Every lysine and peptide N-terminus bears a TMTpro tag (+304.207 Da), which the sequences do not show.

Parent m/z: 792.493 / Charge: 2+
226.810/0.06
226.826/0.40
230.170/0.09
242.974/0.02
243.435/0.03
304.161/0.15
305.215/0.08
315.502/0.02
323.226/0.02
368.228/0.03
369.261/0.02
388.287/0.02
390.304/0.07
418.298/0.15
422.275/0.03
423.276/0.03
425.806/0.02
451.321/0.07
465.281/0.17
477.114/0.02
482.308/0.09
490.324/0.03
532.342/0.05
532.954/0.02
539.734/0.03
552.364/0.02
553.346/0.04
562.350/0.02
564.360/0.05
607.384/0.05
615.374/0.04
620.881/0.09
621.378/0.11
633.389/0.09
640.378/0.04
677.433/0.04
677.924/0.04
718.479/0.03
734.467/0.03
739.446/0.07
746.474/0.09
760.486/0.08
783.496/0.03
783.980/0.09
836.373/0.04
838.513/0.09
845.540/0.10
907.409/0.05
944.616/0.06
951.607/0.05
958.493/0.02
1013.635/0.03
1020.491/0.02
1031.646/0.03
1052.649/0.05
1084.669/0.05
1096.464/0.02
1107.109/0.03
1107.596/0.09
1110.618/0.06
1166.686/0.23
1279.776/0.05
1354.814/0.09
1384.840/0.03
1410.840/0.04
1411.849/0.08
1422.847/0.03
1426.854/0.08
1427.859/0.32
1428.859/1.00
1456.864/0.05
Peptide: INTIVVSAPPLR (confidence 99%)
Formula: C66[13C]7H127N17[15N]2O19 | Explained intensity: 33% | Bonds covered: 8 of 11 | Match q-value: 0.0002 | Residues whose order the peaks leave open: P9-R12
Explained peaks: 305.22 is tag ion; 368.23 is y3-NH3; 390.30 is a1; 418.30 is b1; 465.28 is y4-NH3; 482.31 is y4; 532.34 is b2; 553.35 is y5; 615.37 is b3-H2O; 633.39 is b3; 640.38 is y6; 718.48 is a4; 739.45 is y7; 746.47 is b4; 783.50 is prec-H2O++; 783.98 is prec-NH3++; 838.51 is y8; 845.54 is b5; 944.62 is b6; 951.61 is y9; 1013.64 is b7-H2O; 1031.65 is b7; 1052.65 is y10; 1084.67 is b8-H2O; 1166.69 is y11

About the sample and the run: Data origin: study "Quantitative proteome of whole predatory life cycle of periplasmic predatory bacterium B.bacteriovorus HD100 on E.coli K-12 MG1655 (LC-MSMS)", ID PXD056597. The sample under study is from Bdellovibrio bacteriovorus HD100. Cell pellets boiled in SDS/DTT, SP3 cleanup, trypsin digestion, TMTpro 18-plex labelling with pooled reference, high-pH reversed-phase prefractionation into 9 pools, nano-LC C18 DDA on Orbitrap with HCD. Proteins were cut into peptides with trypsin. Source instrument: Orbitrap Fusion Lumos.